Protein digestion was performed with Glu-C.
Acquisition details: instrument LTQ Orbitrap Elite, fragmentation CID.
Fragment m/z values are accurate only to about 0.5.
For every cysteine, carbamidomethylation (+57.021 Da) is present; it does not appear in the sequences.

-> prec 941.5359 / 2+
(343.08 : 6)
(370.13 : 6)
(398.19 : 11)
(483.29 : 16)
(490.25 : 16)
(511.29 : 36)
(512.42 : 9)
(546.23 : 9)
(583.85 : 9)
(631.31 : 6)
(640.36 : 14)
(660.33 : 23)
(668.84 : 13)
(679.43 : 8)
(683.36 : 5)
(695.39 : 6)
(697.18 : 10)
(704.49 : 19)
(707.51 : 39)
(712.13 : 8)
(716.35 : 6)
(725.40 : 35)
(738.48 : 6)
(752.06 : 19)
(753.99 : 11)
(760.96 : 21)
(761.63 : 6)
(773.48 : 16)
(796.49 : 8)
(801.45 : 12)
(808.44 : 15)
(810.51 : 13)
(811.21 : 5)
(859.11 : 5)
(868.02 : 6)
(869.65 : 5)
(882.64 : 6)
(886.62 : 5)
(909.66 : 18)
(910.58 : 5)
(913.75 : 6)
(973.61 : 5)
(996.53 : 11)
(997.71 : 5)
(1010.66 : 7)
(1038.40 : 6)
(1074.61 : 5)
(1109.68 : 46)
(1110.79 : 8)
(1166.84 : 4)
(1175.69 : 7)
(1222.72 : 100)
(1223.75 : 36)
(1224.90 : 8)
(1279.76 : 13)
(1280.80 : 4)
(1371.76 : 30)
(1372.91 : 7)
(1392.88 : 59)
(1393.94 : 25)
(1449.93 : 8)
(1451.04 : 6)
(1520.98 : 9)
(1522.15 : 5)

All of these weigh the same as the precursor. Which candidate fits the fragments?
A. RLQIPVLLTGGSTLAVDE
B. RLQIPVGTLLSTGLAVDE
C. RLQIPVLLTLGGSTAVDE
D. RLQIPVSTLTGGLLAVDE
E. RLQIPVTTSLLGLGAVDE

E = RLQIPVTTSLLGLGAVDE. Matched ions (b and y): 13 for A, 17 for B, 12 for C, 19 for D and 26 for E.

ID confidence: firm, 99%
Annotation:
370.13 a3
398.19 b3
483.29 a4
490.25 y5
511.29 b4
512.42 b4 isotope
640.36 b12^2
660.33 y7
679.43 a6
697.18 b13^2
707.51 b6
725.40 b14^2
760.96 b15^2
773.48 y8
808.44 b7
810.51 b16^2
868.02 b17^2
886.62 y9
909.66 b8
910.58 b8 isotope
973.61 y10
996.53 b9
997.71 b9 isotope
1074.61 y11
1109.68 b10
1110.79 b10 isotope
1175.69 y12
1222.72 b11
1223.75 b11 isotope
1279.76 b12
1280.80 b12 isotope
1371.76 y14
1372.91 y14 isotope
1392.88 b13
1393.94 b13 isotope
1449.93 b14
1451.04 b14 isotope
1520.98 b15
1522.15 b15 isotope